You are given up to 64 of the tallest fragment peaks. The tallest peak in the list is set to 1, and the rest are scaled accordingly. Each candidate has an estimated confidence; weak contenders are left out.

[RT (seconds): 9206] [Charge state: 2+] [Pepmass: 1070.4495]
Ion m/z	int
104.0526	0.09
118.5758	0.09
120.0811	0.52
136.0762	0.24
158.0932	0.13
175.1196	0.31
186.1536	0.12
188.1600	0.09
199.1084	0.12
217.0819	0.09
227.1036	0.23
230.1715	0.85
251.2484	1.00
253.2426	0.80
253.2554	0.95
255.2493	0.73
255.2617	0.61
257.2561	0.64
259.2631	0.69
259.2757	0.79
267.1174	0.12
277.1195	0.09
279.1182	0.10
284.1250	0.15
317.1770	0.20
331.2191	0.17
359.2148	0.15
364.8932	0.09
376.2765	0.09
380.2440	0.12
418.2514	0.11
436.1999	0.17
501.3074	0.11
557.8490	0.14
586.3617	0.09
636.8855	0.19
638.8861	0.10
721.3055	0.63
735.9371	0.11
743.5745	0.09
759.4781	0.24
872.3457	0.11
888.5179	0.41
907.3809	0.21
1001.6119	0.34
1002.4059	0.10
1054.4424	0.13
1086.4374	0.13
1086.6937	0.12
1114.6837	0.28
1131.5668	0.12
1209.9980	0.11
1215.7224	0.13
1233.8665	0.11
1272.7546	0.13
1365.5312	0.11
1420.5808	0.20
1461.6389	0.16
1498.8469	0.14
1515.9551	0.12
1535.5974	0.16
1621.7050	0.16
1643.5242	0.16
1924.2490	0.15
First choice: [+229.1629]-ESC[+57.0215]DWFMENFETC[+57.0215]R, probability 90%
Elemental formula: C88[13C]4H131N22[15N]O30S3 | Backbone bonds with an ion: 6 of 13 | Protein match: GDP-L-fucose synthase (MGAL_10B027456, A0A8B6CCQ1) | Residues: 304-317 | Protein's organism: Mytilus galloprovincialis | Order taken from the database: S2-D4, M7-E11, T12-C13
Ion assignments:
- 104.0526: M immonium
- 120.0811: F immonium
- 158.0932: y1-NH3
- 175.1196: y1
- 230.1715: whole tag
- 331.2191: a1
- 359.2148: b1
- 418.2514: a2
- 436.1999: y3
- 721.3055: b4
- 907.3809: b5
- 1054.4424: b6
- 1086.4374: y8

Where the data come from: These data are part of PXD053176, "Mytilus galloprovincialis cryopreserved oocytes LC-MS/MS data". The sample material stems from Mytilus galloprovincialis. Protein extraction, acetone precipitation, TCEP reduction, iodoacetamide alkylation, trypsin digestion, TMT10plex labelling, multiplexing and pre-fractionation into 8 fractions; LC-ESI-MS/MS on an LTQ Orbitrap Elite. Sample conditions: material: oocytes; multiplexed conditions: seawater control, DMSO 1.5 M, ethylene glycol 1.5 M, each cryoprotectant with flash freezing or monitored slow freezing; fraction: 3. Cleaved with trypsin. The peptides were measured on LTQ Orbitrap Elite.